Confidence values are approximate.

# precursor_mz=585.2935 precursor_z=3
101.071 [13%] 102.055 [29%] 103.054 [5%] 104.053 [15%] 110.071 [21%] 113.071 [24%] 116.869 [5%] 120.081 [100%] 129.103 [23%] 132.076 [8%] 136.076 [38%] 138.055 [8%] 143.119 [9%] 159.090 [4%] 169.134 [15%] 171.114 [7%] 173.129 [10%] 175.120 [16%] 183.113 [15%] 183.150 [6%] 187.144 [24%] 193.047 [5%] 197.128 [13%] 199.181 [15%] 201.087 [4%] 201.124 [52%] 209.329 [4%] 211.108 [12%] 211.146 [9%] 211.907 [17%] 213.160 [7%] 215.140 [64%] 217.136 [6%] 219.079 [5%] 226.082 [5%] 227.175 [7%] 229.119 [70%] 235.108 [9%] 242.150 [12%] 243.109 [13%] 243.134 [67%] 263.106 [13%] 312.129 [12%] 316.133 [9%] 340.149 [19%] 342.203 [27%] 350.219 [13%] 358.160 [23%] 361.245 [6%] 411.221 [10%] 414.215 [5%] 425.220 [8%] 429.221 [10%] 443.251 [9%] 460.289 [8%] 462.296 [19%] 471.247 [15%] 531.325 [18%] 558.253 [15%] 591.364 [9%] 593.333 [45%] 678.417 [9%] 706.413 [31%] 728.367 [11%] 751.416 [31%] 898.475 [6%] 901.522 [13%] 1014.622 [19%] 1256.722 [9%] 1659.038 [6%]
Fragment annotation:
y3	361.245
y4	462.296
y5	593.333
y6	706.413
b2	243.109
b5	558.253
y1-H2O	129.103
b2-NH3	226.082
b3-H2O	312.129
internal DLI	342.203
immonium Q	101.071
immonium M	104.053
immonium F	120.081
Leading candidate: NQSLDFDDLIMTTIK
Confidence: probable, 90%
Theoretical neutral mass: 1752.8604 Da
Mass error: -1.0 ppm
Backbone bonds with an ion: 6 of 14
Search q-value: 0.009
Protein: ATP-dependent DNA helicase PcrA (pcrA, O34580)
Measured neutral mass: 1752.859 Da
Order not shown by the fragments: N1-Q2, S3-D5, F6-L9, T13-K15

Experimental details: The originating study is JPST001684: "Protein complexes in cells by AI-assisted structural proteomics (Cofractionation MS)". The sample derives from Bacillus subtilis subsp. subtilis str. 168. Protease used: trypsin. Mass spectrometer: Q Exactive.